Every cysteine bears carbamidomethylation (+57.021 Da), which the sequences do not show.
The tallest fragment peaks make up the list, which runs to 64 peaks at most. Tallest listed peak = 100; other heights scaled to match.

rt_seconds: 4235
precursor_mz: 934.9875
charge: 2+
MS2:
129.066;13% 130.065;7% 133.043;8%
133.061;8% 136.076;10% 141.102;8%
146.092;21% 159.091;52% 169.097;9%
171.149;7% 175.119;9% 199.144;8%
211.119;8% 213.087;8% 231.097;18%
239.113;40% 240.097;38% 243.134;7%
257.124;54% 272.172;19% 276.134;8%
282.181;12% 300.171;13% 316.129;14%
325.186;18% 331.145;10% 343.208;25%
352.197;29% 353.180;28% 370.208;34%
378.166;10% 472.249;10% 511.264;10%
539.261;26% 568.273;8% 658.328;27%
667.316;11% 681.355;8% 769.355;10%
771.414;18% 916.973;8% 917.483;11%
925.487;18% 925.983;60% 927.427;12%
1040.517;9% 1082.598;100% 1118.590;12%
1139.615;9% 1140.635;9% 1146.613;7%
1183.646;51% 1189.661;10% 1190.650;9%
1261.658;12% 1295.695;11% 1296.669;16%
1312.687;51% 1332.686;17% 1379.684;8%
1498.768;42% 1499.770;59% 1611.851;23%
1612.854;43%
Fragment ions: 175.119 (y(1) +R); 272.172 (y(2) +P); 343.208 (y(3) +A); 472.249 (y(4) +E); 658.328 (y(5) +W); 771.414 (y(6) +L); 1082.598 (y(9) +PTL); 1183.646 (y(10) +T); 1312.687 (y(11) +E); 1498.768 (y(12) +W); 1611.851 (y(13) +L); 257.124 (b(2) +QQ); 370.208 (b(3) +L); 239.113 (b(2)-18); 240.097 (b(2)-17); 352.197 (b(3)-18); 353.180 (b(3)-17); 539.261 (b(4)-17); 667.316 (b(5)-18); 769.355 (b(6)-17); 925.487 (p-18^2); 925.983 (p-17^2); 141.102 (internal AP-28); 169.097 (internal AP); 213.087 (internal ET-18); 231.097 (internal ET); 300.171 (internal LW); 316.129 (internal WE); 159.091 (Imm-W); 1499.770 (y(12) 13C); 1612.854 (y(13) 13C)
Proposed sequence: QQLWETPTLLWEAPR at M+1
Confidence in the match: 90%
Alternatives: none in contention
Mods: none
Molecular formula: C87H130N22O24
Calculated mass: 1866.9628 Da
Intensity explained: 74%
Backbone bonds with an ion: 11 of 14
Measured neutral mass: 1867.960 Da (M+1 peak)

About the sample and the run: Organism: Homo sapiens. Fragmentation used: HCD.